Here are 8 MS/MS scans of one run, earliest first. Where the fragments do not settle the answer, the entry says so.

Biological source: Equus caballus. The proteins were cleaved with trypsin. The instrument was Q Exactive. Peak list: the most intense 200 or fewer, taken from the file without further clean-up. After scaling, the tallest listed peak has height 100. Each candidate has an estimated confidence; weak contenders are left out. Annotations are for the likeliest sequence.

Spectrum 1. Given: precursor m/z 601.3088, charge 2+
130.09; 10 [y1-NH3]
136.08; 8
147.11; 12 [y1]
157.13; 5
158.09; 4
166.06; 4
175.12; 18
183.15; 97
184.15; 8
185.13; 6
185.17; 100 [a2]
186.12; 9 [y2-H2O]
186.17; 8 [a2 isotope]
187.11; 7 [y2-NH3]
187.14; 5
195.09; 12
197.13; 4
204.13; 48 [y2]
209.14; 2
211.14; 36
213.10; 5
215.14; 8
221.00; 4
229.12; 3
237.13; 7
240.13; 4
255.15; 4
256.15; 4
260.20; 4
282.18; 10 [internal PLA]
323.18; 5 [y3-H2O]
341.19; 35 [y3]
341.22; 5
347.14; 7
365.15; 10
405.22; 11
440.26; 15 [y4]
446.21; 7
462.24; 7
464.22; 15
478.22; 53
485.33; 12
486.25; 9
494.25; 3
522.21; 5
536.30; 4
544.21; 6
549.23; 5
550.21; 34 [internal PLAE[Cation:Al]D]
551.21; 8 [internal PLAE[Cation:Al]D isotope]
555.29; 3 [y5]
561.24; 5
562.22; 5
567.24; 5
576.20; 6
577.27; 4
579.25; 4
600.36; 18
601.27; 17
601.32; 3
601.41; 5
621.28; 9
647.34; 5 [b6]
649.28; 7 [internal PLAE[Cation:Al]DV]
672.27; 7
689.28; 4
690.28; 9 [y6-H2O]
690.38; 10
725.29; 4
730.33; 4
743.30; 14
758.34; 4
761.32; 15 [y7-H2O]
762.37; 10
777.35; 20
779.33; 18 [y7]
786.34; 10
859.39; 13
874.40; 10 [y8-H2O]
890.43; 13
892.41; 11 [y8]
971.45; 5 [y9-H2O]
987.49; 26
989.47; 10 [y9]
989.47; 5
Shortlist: {"LVPLAEDVHGK and an aluminium ion in place of three protons (+23.958 Da), position not fixed by the fragments": "90%"}

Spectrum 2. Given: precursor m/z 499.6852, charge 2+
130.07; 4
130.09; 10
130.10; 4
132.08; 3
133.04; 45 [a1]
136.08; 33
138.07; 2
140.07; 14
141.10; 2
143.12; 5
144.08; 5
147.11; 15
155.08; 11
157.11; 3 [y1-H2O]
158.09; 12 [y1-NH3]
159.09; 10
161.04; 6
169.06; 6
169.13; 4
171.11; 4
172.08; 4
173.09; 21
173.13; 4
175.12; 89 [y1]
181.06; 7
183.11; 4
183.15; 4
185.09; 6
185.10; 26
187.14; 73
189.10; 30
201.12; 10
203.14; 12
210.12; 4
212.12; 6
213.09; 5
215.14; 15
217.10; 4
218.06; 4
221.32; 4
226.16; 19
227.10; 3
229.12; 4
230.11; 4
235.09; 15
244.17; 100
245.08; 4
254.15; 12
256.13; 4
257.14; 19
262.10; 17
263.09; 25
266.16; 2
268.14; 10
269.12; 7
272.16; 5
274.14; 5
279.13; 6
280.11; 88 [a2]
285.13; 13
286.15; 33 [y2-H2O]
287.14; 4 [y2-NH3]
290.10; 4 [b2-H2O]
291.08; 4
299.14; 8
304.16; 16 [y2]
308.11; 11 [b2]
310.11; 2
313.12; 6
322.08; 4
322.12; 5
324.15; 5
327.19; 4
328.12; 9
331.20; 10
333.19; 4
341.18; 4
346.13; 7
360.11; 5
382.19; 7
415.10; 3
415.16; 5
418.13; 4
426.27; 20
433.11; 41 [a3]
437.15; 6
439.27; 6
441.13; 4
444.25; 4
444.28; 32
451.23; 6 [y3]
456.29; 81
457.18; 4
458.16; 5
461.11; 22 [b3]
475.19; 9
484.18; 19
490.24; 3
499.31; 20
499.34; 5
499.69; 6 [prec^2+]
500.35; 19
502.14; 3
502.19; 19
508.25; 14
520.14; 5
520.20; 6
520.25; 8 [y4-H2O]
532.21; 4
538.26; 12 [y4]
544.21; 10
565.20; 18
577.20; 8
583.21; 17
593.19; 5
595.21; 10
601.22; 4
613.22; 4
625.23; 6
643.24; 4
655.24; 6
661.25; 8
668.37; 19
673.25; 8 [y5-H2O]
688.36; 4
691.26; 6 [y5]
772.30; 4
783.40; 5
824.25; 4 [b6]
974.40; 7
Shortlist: {"C[Carbamidomethyl]FESFER + an aluminium ion in place of three protons (+23.958 Da) (site open)": "90%"}

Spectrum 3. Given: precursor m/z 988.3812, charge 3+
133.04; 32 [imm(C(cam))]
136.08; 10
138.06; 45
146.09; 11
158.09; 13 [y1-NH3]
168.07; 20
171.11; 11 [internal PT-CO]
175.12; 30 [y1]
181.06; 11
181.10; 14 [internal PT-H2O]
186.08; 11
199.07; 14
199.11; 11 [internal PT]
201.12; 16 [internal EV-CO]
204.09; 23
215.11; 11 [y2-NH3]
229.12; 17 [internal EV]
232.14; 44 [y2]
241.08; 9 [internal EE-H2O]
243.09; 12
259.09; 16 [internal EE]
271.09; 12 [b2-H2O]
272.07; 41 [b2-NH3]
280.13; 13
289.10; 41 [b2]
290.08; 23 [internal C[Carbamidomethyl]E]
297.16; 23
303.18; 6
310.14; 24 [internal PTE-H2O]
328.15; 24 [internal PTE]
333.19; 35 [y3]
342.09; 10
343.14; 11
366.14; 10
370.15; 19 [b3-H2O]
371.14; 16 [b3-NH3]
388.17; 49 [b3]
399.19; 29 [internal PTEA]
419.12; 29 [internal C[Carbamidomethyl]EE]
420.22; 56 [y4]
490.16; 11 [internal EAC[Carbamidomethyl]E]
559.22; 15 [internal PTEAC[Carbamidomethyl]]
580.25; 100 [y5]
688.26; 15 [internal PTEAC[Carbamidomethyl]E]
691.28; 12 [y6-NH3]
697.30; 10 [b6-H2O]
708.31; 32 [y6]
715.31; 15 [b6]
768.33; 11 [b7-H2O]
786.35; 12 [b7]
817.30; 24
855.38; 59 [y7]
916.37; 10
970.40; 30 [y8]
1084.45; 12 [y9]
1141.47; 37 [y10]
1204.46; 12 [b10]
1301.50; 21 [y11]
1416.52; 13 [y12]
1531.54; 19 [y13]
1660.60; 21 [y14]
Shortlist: {"QC[Carbamidomethyl]VPTEAC[Carbamidomethyl]EEVEDDC[Carbamidomethyl]GNDFQC[Carbamidomethyl]STGR": "75%"}

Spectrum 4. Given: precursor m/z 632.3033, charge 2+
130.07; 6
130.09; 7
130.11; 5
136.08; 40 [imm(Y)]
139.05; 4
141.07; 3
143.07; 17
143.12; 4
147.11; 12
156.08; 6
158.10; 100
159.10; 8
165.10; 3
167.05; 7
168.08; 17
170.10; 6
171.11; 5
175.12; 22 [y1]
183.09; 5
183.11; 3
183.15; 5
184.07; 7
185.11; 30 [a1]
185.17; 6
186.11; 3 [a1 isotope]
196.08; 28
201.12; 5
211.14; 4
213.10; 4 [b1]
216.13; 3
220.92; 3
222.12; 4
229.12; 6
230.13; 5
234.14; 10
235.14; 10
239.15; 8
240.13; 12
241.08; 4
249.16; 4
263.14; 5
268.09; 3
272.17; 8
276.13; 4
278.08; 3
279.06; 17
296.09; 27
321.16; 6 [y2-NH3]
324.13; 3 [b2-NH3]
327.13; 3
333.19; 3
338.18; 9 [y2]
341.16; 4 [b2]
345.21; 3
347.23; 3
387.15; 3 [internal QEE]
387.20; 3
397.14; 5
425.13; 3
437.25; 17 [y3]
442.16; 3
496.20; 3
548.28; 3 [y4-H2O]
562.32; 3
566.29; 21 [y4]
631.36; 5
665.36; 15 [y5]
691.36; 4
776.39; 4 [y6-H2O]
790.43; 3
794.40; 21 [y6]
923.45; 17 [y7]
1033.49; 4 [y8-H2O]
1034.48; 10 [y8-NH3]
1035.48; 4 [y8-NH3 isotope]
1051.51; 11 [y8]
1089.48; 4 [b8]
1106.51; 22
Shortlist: {"[Delta:H(2)C(2)]-WQEEVEVYR": "90%"}

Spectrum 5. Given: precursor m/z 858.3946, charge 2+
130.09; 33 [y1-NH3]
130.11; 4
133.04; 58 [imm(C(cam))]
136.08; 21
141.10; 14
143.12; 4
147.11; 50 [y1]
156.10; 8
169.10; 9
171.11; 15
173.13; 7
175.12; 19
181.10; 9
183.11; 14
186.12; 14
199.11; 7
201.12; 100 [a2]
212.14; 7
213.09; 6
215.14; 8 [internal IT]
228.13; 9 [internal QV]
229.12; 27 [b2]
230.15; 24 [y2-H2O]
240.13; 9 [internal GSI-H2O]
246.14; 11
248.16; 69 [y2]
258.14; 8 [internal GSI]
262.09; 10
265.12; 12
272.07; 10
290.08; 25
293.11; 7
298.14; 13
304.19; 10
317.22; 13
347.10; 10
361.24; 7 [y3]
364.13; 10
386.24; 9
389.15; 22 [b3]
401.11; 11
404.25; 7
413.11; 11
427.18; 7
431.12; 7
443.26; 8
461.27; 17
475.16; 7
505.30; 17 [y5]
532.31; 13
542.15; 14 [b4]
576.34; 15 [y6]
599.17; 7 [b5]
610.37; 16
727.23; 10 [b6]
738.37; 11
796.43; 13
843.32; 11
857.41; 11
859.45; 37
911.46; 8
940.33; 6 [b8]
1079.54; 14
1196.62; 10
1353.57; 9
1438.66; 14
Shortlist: {"DIC[Carbamidomethyl]EGQVNSLAGSITK, carrying an aluminium ion in place of three protons (+23.958 Da) at an undetermined site": "90%"}

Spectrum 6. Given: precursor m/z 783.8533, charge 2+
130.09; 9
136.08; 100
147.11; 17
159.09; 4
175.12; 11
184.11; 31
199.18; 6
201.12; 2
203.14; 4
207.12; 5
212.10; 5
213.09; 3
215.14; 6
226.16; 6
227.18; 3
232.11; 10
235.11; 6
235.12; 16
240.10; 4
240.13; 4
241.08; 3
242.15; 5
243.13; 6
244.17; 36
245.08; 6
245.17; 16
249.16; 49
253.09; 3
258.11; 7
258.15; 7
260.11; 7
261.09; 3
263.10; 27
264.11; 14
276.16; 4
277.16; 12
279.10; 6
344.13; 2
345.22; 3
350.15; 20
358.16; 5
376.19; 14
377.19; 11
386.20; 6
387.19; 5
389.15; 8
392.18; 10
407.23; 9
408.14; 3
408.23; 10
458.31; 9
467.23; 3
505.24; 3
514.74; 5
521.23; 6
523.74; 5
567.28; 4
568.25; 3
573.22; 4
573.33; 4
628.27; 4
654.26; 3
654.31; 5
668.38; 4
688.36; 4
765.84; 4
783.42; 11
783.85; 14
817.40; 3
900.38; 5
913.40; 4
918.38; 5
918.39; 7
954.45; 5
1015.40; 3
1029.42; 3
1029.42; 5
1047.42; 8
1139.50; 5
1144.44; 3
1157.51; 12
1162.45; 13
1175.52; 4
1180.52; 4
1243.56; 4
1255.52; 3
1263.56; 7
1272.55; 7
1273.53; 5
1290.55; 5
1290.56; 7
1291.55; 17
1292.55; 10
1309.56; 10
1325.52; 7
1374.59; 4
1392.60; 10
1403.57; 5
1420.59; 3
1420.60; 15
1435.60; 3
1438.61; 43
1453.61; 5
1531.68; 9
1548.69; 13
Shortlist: unidentified

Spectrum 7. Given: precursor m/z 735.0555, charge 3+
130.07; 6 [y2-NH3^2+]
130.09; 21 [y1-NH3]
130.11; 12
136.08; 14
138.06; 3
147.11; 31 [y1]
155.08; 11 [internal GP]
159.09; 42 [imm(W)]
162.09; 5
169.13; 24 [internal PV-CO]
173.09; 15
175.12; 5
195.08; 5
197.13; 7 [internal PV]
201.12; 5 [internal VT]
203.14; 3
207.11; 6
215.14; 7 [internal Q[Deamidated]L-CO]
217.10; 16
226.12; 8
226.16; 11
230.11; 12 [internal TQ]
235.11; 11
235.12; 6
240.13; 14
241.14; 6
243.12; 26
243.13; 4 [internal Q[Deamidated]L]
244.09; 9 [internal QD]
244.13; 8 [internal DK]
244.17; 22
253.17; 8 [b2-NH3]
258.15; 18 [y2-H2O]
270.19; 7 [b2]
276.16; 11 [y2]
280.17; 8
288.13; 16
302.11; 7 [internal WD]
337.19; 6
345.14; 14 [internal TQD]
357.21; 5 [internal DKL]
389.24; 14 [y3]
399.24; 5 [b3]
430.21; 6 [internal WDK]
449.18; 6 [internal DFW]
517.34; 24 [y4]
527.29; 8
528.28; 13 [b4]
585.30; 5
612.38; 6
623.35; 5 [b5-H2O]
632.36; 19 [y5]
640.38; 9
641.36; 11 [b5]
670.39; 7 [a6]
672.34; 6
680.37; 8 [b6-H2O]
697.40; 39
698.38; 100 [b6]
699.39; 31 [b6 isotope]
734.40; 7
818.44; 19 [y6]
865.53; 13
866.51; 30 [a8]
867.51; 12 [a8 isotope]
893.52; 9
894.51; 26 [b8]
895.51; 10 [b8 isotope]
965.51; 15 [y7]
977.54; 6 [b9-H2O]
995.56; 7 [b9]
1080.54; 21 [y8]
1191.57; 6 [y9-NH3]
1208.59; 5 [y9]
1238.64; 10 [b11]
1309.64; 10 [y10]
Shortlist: {"LREQ[Deamidated]LGPVTQDFWDKLEK": "70%", "LREQLGPVTQDFWDKLEK at M+1": "10%"}

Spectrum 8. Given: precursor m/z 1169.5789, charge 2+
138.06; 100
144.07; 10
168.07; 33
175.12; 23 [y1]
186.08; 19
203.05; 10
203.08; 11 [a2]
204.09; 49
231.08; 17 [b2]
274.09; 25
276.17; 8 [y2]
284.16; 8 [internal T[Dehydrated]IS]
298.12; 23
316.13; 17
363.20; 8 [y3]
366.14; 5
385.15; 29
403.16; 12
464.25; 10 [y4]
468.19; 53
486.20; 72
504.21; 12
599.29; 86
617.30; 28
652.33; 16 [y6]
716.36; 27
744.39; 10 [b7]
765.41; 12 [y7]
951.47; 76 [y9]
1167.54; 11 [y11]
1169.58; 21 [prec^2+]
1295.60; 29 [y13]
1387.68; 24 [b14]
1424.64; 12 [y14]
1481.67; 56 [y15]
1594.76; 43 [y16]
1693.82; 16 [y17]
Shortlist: {"M[Oxidation]T[Dehydrated]ISTLVLGEGATDGEISTTSTR": "50%", "M[Oxidation]TIS[Dehydrated]TLVLGEGATDGEISTTSTR": "20%", "M[Oxidation]TIST[Dehydrated]LVLGEGATDGEISTTSTR": "15%"}